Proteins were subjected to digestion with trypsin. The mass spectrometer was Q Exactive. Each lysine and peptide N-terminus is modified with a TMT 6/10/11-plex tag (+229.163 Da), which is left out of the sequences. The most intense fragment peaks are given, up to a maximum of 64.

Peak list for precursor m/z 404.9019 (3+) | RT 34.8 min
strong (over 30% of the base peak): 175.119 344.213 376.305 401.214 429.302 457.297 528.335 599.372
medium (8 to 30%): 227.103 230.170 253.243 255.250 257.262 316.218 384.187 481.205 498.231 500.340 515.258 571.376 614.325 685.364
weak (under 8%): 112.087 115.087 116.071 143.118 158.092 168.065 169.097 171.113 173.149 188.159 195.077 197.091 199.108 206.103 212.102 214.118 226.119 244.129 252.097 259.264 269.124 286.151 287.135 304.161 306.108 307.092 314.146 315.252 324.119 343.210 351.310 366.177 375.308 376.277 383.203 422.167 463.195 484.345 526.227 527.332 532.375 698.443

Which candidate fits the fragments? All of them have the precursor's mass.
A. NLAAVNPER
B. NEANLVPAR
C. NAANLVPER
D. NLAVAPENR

Answer: A
Matched b and y ions by option: 11 for A, 3 for B, 4 for C and 7 for D.

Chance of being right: 0.99
Annotation: Imm-R-NH3 = 112.09, int. AV-CO = 143.12, y1-NH3 = 158.09, int. AV = 171.11, y1 = 175.12, int. PE-CO = 199.11, int. NP = 212.10, int. VN = 214.12, int. PE = 227.10, cleaved tag = 230.17, y2-H2O = 286.15, y2-NH3 = 287.14, y2 = 304.16, a1 = 316.22, b1 = 344.21, y3-H2O = 383.20, y3-NH3 = 384.19, y3 = 401.21, a2 = 429.30, b2 = 457.30, y4-NH3 = 498.23, a3 = 500.34, y4 = 515.26, b3 = 528.34, a4 = 571.38, b4 = 599.37, y5 = 614.33, y6 = 685.36, b5 = 698.44